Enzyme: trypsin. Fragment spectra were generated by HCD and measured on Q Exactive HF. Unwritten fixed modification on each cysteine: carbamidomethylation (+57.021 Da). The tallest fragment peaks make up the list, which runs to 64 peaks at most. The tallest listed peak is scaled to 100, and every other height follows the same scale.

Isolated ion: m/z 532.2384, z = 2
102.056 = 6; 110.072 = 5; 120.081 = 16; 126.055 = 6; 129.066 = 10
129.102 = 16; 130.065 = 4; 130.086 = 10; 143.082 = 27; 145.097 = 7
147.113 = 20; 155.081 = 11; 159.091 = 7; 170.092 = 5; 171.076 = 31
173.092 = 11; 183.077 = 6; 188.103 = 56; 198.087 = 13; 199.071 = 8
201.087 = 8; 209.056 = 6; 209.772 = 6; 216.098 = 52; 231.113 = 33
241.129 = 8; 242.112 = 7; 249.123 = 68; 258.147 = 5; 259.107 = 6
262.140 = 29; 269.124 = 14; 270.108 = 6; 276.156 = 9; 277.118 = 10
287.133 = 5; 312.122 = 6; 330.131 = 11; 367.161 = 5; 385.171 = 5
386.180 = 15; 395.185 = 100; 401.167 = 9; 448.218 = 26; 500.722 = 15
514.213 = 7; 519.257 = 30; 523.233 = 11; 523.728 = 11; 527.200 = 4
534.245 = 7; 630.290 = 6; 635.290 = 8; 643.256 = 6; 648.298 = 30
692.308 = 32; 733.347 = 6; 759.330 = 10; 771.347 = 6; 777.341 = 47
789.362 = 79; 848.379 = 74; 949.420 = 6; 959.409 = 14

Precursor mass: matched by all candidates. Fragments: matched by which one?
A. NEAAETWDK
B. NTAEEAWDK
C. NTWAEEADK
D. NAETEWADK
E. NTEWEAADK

B, NTAEEAWDK.

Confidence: 0.99
Annotation: 848.379 y7, 188.103 a2, 216.098 b2, 777.341 y6, 648.298 y5, 519.257 y4, 262.140 y2, 448.218 y3, 147.113 y1, 129.102 y1-H2O, 269.124 b3-H2O, 198.087 b2-H2O, 155.081 int(TA-H2O), 523.728 precursor-NH3²⁺, 173.092 int(TA), 523.233 precursor-H2O²⁺, 330.131 int(AEE), 759.330 y6-H2O, 130.086 y1-NH3, 401.167 int(AEEA), 199.071 b2-NH3, 201.087 int(AE), 159.091 immonium W, 145.097 int(TA-CO), 270.108 b3-NH3, 102.056 immonium E, 183.077 int(AE-H2O), 630.290 y5-H2O, 949.420 y8, 287.133 b3